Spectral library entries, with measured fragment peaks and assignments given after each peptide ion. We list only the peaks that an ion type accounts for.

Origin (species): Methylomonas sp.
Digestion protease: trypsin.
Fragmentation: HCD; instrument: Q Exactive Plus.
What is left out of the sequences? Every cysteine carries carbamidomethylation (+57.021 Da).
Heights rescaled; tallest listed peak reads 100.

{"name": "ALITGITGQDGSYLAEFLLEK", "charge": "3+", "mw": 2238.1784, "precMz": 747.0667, "mzs": [101.071,102.055,120.081,129.103,130.087,136.076,145.061,147.113,157.134,159.077,185.129,186.087,197.129,201.087,215.140,227.176,233.165,243.134,254.150,258.145,261.159,272.161,276.157,298.216,348.156,389.241,438.273,456.282,502.323,569.367,649.392,778.434,849.473,962.560], "intensities": [19,11,35,14,14,100,10,24,42,10,60,9,8,11,23,8,9,15,10,16,14,12,19,11,19,28,11,19,19,12,30,28,63,26], "ion": ["imm. Q","imm. E","imm. F","y1-H2O","y1-NH3","imm. Y","internal-GS","y1","a2","internal-TG","b2","internal-GQ","internal-IT-H2O","internal-AE","internal-IT","internal-LI","internal-FL-CO","internal-LE","internal-ITG-H2O","y2-H2O","internal-FL","internal-ITG","y2","b3","internal-AEF","y3","b5-H2O","b5","y4","b6","y5","y6","y7","y8"]}
Est. probability: 99%

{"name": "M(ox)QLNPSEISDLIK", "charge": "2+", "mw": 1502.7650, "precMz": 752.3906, "mzs": [101.071,129.103,130.087,147.113,212.103,228.134,258.090,259.074,260.197,276.101,296.125,314.135,316.151,325.187,371.172,373.281,389.185,427.223,429.235,439.228,488.309,501.280,503.228,575.341,629.278,688.424,817.470,904.499,983.539,1001.553,1115.597,1228.679], "intensities": [23,9,10,19,28,11,6,29,11,100,7,13,12,31,7,14,70,14,9,6,10,6,14,26,28,18,7,11,7,95,41,20], "ion": ["imm. Q","y1-H2O","y1-NH3","y1","b2-CH4SO","internal-LN","b2-H2O","b2-NH3","y2","b2","internal-PSE-H2O","internal-PSE","internal-ISD","b3-CH4SO","b3-H2O","y3","b3","internal-PSEI","internal-ISDL","b4-CH4SO","y4","y9^2","b4","y5","internal-PSEISD","y6","y7","y8","y9-H2O","y9","y10","y11"]}
Est. probability: 99%